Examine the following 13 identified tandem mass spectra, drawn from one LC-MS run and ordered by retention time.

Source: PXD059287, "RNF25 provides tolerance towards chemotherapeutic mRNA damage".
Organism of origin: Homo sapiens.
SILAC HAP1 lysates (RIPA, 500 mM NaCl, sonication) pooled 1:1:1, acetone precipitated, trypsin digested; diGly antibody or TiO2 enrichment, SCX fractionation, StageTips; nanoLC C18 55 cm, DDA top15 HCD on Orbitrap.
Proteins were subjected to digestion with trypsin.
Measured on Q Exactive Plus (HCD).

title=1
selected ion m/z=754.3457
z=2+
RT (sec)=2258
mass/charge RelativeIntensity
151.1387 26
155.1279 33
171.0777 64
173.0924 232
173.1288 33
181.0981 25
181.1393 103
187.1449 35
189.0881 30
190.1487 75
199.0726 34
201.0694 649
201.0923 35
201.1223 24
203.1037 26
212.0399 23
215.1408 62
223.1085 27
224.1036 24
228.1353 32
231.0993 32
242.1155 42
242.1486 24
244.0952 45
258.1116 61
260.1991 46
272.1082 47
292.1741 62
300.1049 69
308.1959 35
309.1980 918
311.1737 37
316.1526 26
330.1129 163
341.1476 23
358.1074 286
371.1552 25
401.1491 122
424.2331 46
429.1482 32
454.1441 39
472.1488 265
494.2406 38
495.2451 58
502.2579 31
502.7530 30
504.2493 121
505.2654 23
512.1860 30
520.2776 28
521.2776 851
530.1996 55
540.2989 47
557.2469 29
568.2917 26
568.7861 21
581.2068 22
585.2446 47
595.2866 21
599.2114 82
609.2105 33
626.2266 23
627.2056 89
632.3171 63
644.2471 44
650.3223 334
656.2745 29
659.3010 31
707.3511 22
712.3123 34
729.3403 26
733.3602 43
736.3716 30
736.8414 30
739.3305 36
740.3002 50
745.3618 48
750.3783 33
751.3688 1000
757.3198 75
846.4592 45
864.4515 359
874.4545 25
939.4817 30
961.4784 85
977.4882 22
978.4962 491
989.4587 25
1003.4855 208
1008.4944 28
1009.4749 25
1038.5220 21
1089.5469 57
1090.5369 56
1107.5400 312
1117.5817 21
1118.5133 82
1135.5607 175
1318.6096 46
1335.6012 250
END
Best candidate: TAC[+125.0477]ENLTEPDQR[+6.0201]
Posterior probability: 90%
Next best: none found
Assigned peaks: 173.09 [b2], 181.14 [y1], 187.14 [int LT-CO], 203.10 [int TE-CO], 215.14 [int LT], 228.14 [int NL], 231.10 [int TE], 244.10 [int EN], 292.17 [y2-NH3], 309.20 [y2], 330.11 [int C[+125.0477]E-CO], 341.15 [int PDQ], 358.11 [int C[+125.0477]E], 401.15 [b3], 472.15 [int C[+125.0477]EN], 504.25 [y4-NH3], 512.19 [b4-H2O], 521.28 [y4], 626.23 [b5-H2O], 627.21 [b5-NH3], 650.32 [y5], 659.30 [y10-H2O²⁺], 733.36 [y6-H2O], 740.30 [b6-NH3], 751.37 [y6], 757.32 [b6], 864.45 [y7], 961.48 [y8-NH3], 978.50 [y8], 1107.54 [y9], 1335.60 [y10]

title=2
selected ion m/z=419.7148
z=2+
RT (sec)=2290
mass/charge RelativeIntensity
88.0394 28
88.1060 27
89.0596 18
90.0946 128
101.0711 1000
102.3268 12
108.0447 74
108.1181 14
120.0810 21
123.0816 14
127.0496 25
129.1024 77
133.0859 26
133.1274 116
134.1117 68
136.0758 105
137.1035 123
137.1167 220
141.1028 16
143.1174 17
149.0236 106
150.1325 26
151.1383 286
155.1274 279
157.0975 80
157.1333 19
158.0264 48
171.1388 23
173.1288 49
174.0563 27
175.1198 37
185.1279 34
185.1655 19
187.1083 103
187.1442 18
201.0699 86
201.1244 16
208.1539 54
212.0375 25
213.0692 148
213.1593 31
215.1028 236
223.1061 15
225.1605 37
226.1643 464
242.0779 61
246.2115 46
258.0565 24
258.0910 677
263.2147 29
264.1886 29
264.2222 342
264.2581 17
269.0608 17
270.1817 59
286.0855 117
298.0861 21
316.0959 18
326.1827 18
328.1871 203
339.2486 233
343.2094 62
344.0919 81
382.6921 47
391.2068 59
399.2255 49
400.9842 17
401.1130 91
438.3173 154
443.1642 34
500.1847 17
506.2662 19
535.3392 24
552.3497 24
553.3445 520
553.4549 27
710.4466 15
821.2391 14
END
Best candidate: GC[+125.0477]DVLAK[+8.0142]
Posterior probability: 90%
Next best: none found
Assigned peaks: 88.04 [Imm-D], 137.12 [y1-H2O], 155.13 [y1], 208.15 [y2-H2O], 226.16 [y2], 258.09 [a2], 286.09 [b2], 328.19 [int DVL], 339.25 [y3], 382.69 [y6-NH3²⁺], 391.21 [y6²⁺], 399.23 [int DVLA], 401.11 [b3], 438.32 [y4], 500.18 [b4], 535.34 [y5-H2O], 553.34 [y5]

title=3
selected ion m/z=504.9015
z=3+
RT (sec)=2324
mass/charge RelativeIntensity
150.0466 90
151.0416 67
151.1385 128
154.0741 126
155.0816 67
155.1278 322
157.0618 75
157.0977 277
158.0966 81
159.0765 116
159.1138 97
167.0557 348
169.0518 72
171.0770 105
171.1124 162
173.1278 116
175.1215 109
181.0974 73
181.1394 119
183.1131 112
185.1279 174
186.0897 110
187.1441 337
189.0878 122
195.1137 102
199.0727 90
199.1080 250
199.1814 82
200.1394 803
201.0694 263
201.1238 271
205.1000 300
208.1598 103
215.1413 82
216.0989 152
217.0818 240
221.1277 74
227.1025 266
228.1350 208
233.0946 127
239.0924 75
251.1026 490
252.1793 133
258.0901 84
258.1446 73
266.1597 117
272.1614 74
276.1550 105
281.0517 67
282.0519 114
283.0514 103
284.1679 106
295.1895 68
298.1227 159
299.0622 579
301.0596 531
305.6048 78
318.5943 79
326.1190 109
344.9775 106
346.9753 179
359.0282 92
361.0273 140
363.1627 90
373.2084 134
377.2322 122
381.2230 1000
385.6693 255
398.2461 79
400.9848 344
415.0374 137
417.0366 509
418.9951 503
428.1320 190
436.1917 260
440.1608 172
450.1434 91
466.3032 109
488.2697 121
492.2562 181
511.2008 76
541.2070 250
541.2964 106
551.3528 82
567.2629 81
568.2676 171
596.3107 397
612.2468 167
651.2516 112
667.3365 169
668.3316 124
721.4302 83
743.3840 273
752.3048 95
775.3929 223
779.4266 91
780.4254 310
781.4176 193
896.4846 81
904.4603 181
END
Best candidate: TPC[+125.0477]NAGTFSQPEK[+8.0142]
Posterior probability: 90%
Next best: none found
Assigned peaks: 155.13 [y1], 171.11 [a2], 181.10 [b2-H2O], 199.11 [b2], 266.16 [y2-H2O], 284.17 [y2], 381.22 [y3], 492.26 [y4-NH3], 541.21 [b4], 596.31 [y5], 612.25 [b5], 651.25 [b6-H2O], 743.38 [y6], 752.30 [b7-H2O]

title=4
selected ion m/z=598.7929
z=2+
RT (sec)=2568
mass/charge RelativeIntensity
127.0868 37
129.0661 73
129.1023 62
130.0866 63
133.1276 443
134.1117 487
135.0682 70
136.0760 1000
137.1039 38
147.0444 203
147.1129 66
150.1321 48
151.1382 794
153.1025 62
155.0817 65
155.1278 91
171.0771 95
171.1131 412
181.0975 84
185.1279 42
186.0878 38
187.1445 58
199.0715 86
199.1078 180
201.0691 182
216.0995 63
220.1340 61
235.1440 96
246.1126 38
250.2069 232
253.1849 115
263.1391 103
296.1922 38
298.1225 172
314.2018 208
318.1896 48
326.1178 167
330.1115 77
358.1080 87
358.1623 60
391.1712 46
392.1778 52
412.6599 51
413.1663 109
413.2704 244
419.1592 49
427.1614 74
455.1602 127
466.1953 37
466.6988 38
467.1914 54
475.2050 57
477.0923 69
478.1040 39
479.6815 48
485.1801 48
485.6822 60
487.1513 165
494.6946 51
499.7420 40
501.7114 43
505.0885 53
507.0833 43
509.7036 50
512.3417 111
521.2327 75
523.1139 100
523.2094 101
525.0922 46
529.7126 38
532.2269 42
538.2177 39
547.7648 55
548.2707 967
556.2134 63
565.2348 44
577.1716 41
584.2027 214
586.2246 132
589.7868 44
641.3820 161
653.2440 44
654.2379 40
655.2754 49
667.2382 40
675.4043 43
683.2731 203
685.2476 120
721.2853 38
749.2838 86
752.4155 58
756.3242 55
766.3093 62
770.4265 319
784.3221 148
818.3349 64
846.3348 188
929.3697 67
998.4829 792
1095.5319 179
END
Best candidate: TPC[+125.0477]EEVYVK[+4.0251]
Posterior probability: 90%
Next best: none found
Assigned peaks: 133.13 [y1-H2O], 134.11 [y1-NH3], 136.08 [Imm-Y], 151.14 [y1], 171.11 [a2], 181.10 [b2-H2O], 199.11 [b2], 235.14 [int VY-CO], 250.21 [y2], 263.14 [int VY], 298.12 [int PC[+125.0477]-CO], 326.12 [int PC[+125.0477]], 330.11 [int C[+125.0477]E-CO], 358.11 [int C[+125.0477]E], 358.16 [int EEV], 413.27 [y3], 427.16 [b3], 455.16 [int PC[+125.0477]E], 487.15 [int C[+125.0477]EE], 499.74 [y7²⁺], 512.34 [y4], 548.27 [y8²⁺], 556.21 [b4], 584.20 [int PC[+125.0477]EE], 589.79 [prec-H2O²⁺], 641.38 [y5], 667.24 [b5-H2O], 683.27 [int PC[+125.0477]EEV], 685.25 [b5], 752.42 [y6-H2O], 756.32 [a6], 766.31 [b6-H2O], 770.43 [y6], 784.32 [b6], 846.33 [int PC[+125.0477]EEVY], 929.37 [b7-H2O], 998.48 [y7], 1095.53 [y8]

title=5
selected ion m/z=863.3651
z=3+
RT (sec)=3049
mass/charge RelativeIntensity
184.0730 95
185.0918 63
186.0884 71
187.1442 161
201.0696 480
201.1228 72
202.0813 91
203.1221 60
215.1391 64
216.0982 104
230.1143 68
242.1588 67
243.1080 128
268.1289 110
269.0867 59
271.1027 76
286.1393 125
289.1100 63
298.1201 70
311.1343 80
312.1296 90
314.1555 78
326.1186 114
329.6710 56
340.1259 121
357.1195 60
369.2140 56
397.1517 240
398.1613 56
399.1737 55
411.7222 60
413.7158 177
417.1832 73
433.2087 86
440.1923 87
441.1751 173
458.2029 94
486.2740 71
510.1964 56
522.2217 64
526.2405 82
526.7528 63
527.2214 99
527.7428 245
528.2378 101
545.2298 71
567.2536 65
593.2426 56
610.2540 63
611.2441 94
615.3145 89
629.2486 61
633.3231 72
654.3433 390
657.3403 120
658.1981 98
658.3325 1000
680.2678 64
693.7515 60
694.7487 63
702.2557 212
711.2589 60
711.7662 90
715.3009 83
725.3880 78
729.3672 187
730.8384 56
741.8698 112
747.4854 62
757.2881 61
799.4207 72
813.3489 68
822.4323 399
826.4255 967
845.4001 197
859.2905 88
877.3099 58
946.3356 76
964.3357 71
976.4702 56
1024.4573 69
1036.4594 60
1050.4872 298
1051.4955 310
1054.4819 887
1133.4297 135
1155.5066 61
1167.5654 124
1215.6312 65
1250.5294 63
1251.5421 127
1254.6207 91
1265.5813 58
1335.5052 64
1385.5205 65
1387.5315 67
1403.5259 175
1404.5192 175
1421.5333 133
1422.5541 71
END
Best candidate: GGAGNTSTSC[+125.0477]GDSNSIC[+125.0477]PAPSTMSK[+8.0142]
Posterior probability: 90%
Next best: none found
Assigned peaks: 184.07 [int SN-H2O], 185.09 [int PS], 186.09 [b3], 201.12 [int SI], 202.08 [int SN], 216.10 [int NT], 242.16 [y2], 243.11 [b4], 268.13 [int PST-H2O], 286.14 [int PST], 298.12 [int C[+125.0477]P-CO], 326.12 [int C[+125.0477]P], 329.67 [y6²⁺], 340.13 [b5-NH3], 413.72 [y8²⁺], 417.18 [int PSTM], 440.19 [b6-H2O], 441.18 [b6-NH3], 458.20 [b6], 527.22 [b7-H2O], 527.74 [y9²⁺], 545.23 [b7], 629.25 [b8-NH3], 658.33 [y6], 715.30 [b9-H2O], 729.37 [y7], 826.43 [y8], 1036.46 [y9-H2O], 1054.48 [y9], 1133.43 [b12], 1167.57 [y10], 1403.53 [b15-H2O], 1404.52 [b15-NH3], 1421.53 [b15]

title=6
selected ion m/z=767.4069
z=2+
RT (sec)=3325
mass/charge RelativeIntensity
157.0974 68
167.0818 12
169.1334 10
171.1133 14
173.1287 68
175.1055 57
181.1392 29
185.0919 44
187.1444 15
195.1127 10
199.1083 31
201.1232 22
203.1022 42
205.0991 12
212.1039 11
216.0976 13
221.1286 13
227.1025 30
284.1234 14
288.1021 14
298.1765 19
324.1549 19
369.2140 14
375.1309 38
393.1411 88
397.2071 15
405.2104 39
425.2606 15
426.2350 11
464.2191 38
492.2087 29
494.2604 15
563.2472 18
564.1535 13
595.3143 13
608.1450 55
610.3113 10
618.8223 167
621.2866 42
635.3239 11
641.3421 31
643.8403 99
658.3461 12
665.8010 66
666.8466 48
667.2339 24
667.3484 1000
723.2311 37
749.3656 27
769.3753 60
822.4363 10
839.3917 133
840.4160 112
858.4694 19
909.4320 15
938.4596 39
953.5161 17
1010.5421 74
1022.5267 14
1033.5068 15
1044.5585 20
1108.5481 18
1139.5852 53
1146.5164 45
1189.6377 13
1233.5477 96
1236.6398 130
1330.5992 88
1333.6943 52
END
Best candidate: SIPPEGLAQSELMR(+6.02)
Posterior probability: 99%
Next best: none found
Molecular formula: C59[13C]6H110N18O22S
Assigned peaks: 171.11 [int GL], 173.13 [a2], 181.14 [y1], 195.11 [int PP], 199.11 [int PE-CO], 201.12 [b2], 216.10 [int QS], 227.10 [int PE], 284.12 [int PEG], 298.18 [b3], 324.15 [int PPE], 397.21 [int PEGL], 425.26 [y3], 494.26 [int PPEGL], 610.31 [y11-NH3²⁺], 618.82 [y11²⁺], 641.34 [y5], 658.35 [y12-H2O²⁺], 667.35 [y12²⁺], 953.52 [y8], 1010.54 [y9], 1139.59 [y10], 1236.64 [y11], 1333.69 [y12]

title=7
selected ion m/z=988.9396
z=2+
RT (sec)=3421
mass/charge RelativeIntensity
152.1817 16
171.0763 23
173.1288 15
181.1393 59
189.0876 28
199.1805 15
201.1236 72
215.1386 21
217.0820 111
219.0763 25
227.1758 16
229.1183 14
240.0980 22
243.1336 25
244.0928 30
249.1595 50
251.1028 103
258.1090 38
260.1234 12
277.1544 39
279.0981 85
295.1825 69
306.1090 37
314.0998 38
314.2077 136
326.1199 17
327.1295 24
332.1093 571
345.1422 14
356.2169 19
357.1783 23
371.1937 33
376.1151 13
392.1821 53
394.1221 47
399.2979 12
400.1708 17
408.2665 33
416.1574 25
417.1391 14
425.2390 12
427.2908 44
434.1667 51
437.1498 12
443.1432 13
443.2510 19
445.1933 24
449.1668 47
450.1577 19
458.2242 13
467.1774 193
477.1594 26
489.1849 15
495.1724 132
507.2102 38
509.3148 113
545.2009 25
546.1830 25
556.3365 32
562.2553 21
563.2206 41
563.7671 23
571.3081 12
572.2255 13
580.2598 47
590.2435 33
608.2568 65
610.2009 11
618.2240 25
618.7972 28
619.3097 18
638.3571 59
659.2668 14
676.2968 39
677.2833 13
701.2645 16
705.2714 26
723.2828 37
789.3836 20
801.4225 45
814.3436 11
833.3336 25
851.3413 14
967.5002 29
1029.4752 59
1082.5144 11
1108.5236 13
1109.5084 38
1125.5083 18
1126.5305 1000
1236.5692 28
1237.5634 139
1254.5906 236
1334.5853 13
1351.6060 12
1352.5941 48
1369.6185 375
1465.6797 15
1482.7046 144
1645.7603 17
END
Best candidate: TDDYLDQPC[+125.0477]YETINR[+6.0201]
Posterior probability: 90%
Next best: none found
Assigned peaks: 181.14 [y1], 189.09 [a2], 201.12 [int LD-CO], 215.14 [int TI], 217.08 [b2], 229.12 [int LD], 244.09 [int DQ], 249.16 [int YL-CO], 251.10 [int DY-CO], 277.15 [int YL], 279.10 [int DY], 295.18 [y2], 314.10 [b3-H2O], 326.12 [int PC[+125.0477]], 332.11 [b3], 357.18 [int LDQ], 392.18 [int DYL], 394.12 [int DDY], 408.27 [y3], 458.22 [int ETIN], 467.18 [a4], 477.16 [b4-H2O], 495.17 [b4], 507.21 [int DDYL], 509.31 [y4], 563.77 [y8²⁺], 580.26 [a5], 590.24 [b5-H2O], 608.26 [b5], 618.22 [int PC[+125.0477]YE], 618.80 [y9-H2O²⁺], 638.36 [y5], 705.27 [b6-H2O], 723.28 [b6], 801.42 [y6], 833.33 [b7-H2O], 851.34 [b7], 1029.48 [y7], 1108.52 [y8-H2O], 1109.51 [y8-NH3], 1126.53 [y8], 1236.57 [y9-H2O], 1237.56 [y9-NH3], 1254.59 [y9], 1351.61 [y10-H2O], 1352.59 [y10-NH3], 1369.62 [y10], 1465.68 [y11-NH3], 1482.70 [y11], 1645.76 [y12]

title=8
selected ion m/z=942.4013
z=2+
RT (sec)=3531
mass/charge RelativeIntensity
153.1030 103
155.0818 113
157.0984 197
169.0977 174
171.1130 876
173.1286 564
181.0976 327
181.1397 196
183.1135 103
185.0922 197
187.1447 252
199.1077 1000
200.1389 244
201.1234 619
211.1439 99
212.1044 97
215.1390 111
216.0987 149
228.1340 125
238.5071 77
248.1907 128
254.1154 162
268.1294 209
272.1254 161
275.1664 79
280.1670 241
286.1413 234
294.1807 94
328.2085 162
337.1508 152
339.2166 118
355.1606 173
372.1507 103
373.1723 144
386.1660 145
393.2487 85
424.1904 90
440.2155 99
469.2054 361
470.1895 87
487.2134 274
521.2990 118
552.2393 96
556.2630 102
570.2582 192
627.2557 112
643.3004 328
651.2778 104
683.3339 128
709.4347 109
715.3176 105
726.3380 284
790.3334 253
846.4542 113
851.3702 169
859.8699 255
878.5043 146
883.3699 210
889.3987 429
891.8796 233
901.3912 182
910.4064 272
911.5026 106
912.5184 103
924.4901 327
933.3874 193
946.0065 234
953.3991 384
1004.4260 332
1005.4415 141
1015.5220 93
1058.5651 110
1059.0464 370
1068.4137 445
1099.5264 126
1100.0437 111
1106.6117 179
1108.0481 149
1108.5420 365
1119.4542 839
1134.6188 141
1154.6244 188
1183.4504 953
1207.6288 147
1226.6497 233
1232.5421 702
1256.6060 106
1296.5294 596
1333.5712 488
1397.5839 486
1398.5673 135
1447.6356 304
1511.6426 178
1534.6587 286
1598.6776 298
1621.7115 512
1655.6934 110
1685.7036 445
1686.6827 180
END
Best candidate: TPSSNTLDDYM[+15.9949]SC[+125.0477]FR[+6.0201]
Posterior probability: 90%
Next best: none found
Assigned peaks: 171.11 [a2], 181.10 [b2-H2O], 181.14 [y1], 199.11 [b2], 254.12 [int PSS-H2O], 268.13 [b3-H2O], 272.13 [int PSS], 286.14 [b3], 328.21 [y2], 355.16 [b4-H2O], 373.17 [b4], 386.17 [int PSSN], 469.21 [b5-H2O], 470.19 [b5-NH3], 487.21 [b5], 556.26 [y3], 570.26 [b6-H2O], 643.30 [y4], 683.33 [b7-H2O], 726.34 [y5-CH4SO], 790.33 [y5], 883.37 [y14-NH3²⁺], 889.40 [y6-CH4SO], 891.88 [y14²⁺], 910.41 [prec-CH4SO²⁺], 933.39 [prec-H2O²⁺], 953.40 [y6], 1004.43 [y7-CH4SO], 1068.41 [y7], 1119.45 [y8-CH4SO], 1183.45 [y8], 1232.54 [y9-CH4SO], 1296.53 [y9], 1397.58 [y10], 1447.64 [y11-CH4SO], 1511.64 [y11], 1534.66 [y12-CH4SO], 1598.68 [y12], 1685.70 [y13]

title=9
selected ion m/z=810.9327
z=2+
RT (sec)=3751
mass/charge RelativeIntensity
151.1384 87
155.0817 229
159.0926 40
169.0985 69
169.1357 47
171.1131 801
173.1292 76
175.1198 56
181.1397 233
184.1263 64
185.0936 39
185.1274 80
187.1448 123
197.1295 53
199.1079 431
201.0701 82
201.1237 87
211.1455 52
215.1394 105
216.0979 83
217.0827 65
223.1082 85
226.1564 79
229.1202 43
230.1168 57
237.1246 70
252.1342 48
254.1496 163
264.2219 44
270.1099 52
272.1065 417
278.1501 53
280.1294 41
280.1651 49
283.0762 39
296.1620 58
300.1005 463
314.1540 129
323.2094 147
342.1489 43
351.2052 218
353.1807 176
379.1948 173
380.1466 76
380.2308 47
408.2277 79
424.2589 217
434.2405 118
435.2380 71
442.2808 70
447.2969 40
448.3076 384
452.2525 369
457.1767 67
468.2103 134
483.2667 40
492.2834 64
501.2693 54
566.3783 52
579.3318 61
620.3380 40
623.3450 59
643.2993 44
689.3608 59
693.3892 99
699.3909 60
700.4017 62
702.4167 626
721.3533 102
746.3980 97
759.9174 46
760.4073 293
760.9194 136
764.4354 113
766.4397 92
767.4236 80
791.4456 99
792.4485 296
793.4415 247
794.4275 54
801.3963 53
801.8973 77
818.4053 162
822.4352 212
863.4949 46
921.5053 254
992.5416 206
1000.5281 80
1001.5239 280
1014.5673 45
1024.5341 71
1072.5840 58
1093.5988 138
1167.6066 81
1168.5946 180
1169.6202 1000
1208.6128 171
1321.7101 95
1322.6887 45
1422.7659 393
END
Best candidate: TPPGVPAPSDPLLC[+125.0477]K[+4.0251]
Posterior probability: 90%
Next best: none found
Assigned peaks: 151.14 [y1], 171.11 [a2], 199.11 [b2], 252.13 [int PPG], 254.15 [int PGV], 278.15 [b3-H2O], 296.16 [b3], 351.21 [int PPGV], 353.18 [b4], 379.19 [y2], 424.26 [a5], 434.24 [b5-H2O], 452.25 [b5], 468.21 [int PAPSD], 492.28 [y3], 501.27 [y8²⁺], 620.34 [b7], 623.35 [int PSDPLL], 699.39 [b8-H2O], 702.42 [y5], 760.41 [y14²⁺], 1001.52 [y8], 1072.58 [y9], 1169.62 [y10], 1422.77 [y13]

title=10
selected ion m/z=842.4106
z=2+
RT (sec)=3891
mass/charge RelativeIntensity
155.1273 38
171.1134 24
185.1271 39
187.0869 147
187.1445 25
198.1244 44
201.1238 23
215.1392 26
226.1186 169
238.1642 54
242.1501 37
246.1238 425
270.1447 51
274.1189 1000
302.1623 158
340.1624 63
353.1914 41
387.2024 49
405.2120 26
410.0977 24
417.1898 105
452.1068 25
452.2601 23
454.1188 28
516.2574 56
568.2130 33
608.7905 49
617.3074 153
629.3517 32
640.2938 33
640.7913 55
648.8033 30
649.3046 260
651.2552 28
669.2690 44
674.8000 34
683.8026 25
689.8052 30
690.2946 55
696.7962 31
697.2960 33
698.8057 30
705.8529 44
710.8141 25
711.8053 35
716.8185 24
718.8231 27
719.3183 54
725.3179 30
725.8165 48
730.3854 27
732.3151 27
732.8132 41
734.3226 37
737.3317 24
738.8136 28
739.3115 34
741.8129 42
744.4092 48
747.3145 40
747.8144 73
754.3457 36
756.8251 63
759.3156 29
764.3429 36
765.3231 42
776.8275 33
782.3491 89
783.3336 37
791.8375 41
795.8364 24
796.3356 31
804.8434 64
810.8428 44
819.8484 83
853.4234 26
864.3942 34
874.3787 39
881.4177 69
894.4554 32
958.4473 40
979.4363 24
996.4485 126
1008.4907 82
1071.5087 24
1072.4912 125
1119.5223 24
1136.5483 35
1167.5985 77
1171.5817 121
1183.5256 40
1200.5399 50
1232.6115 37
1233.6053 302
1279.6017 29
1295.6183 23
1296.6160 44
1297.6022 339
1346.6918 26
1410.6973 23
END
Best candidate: SWLPQNC[+125.0477]TLVDM[+15.9949]K[+8.0142]
Posterior probability: 90%
Next best: none found
Assigned peaks: 155.13 [y1], 187.14 [int TL-CO], 198.12 [int PQ-CO], 215.14 [int TL], 226.12 [int PQ], 238.16 [y2-CH4SO], 246.12 [a2], 274.12 [b2], 302.16 [y2], 340.16 [int PQN], 353.19 [y3-CH4SO], 387.20 [b3], 417.19 [y3], 452.26 [y4-CH4SO], 516.26 [y4], 617.31 [y10-CH4SO²⁺], 640.29 [y10-H2O²⁺], 640.79 [y10-NH3²⁺], 649.30 [y10²⁺], 669.27 [int PQNC[+125.0477]T], 705.85 [y11²⁺], 730.39 [y6], 782.35 [int PQNC[+125.0477]TL], 894.46 [y7-CH4SO], 958.45 [y7], 1008.49 [y8-CH4SO], 1072.49 [y8], 1136.55 [y9-CH4SO], 1183.53 [y9-NH3], 1200.54 [y9], 1233.61 [y10-CH4SO], 1279.60 [y10-H2O], 1297.60 [y10], 1346.69 [y11-CH4SO], 1410.70 [y11]

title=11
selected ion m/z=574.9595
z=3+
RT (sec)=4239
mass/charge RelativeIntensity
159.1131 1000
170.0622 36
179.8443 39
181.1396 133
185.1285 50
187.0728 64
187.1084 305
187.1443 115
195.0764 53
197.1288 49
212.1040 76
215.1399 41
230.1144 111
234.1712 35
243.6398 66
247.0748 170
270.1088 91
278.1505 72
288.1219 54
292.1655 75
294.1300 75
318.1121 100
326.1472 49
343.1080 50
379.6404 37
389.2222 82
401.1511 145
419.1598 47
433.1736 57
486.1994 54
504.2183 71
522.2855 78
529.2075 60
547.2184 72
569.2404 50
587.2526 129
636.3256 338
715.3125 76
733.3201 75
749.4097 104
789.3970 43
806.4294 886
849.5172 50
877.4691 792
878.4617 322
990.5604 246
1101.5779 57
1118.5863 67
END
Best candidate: SVMDATQIAGLNC[+125.0477]LR[+6.0201]
Posterior probability: 90%
Next best: none found
Assigned peaks: 159.11 [a2], 181.14 [y1], 185.13 [int IA], 187.07 [int DA], 187.11 [b2], 212.10 [int TQ-H2O], 230.11 [int TQ], 247.07 [int MD], 270.11 [int DAT-H2O], 288.12 [int DAT], 318.11 [int MDA], 343.11 [int NC[+125.0477]], 419.16 [int MDAT], 433.17 [b4], 486.20 [b5-H2O], 504.22 [b5], 522.29 [y3], 587.25 [b6-H2O], 636.33 [y4], 715.31 [b7-H2O], 733.32 [b7], 749.41 [y5], 789.40 [y6-NH3], 806.43 [y6], 877.47 [y7], 990.56 [y8], 1101.58 [y9-NH3]

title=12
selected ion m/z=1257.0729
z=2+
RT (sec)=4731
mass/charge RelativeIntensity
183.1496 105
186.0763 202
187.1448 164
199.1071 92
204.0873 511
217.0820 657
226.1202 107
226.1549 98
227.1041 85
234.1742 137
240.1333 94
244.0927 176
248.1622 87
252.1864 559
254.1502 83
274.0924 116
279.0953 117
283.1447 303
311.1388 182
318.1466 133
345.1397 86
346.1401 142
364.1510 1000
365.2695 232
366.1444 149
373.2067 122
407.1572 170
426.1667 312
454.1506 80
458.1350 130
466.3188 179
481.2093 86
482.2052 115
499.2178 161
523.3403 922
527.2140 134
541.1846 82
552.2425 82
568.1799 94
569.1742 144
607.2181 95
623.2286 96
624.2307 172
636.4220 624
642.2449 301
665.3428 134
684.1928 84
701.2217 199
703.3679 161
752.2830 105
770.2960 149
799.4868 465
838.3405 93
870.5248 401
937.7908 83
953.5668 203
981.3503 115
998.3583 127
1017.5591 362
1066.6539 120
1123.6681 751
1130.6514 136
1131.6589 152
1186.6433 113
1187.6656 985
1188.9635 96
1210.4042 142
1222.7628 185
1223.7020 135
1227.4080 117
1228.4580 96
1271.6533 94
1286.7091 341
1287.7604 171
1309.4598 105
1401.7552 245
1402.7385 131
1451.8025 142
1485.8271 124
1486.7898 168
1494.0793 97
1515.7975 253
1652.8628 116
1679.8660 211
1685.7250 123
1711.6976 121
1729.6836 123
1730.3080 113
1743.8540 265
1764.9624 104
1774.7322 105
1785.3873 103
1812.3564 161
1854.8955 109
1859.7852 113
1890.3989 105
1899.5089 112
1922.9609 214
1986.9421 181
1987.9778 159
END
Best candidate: TDFYDQC[+125.0477]NDVGLM[+15.9949]AYLGTITK[+4.0251]
Posterior probability: 90%
Next best: none found
Assigned peaks: 217.08 [b2], 234.17 [y2-H2O], 244.09 [int DQ], 252.19 [y2], 279.10 [int YD], 283.14 [int FY-CO], 311.14 [int FY], 318.15 [int GLM[+15.9949]], 346.14 [b3-H2O], 364.15 [b3], 365.27 [y3], 373.21 [int GTIT], 407.16 [int YDQ], 426.17 [int DFY], 458.14 [int C[+125.0477]ND], 466.32 [y4], 499.22 [a4], 523.34 [y5], 527.21 [b4], 624.23 [b5-H2O], 636.42 [y6], 642.24 [b5], 752.28 [b6-H2O], 770.30 [b6], 799.49 [y7], 870.52 [y8], 953.57 [y9-CH4SO], 998.36 [b7], 1017.56 [y9], 1123.67 [y11-CH4SO], 1130.65 [y10], 1131.66 [y10+i], 1187.67 [y11], 1210.40 [b9-NH3], 1309.46 [b10-NH3], 1401.76 [y13], 1451.80 [y14-CH4SO], 1515.80 [y14], 1679.87 [y15-CH4SO], 1743.85 [y15], 1854.90 [y16-NH3], 1986.94 [y17]

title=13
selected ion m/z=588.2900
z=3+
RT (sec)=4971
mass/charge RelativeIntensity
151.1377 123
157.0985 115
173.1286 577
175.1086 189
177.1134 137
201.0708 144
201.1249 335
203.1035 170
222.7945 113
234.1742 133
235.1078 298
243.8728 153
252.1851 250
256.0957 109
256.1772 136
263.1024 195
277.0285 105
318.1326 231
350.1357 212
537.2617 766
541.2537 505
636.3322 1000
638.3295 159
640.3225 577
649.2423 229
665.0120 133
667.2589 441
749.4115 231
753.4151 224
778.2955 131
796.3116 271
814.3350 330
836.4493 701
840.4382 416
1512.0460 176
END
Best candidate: TTDFSDFLSIVGC[+125.0477]TK[+4.0251]
Posterior probability: 90%
Next best: none found
Assigned peaks: 151.14 [y1], 157.10 [int VG], 173.13 [int LS-CO], 175.11 [a2], 201.12 [int LS], 203.10 [b2], 234.17 [y2-H2O], 235.11 [int FS], 252.19 [y2], 263.10 [int DF], 318.13 [b3], 350.14 [int DFS], 537.26 [y4], 636.33 [y5], 649.24 [b6-H2O], 667.26 [b6], 749.41 [y6], 796.31 [b7-H2O], 814.34 [b7], 836.45 [y7]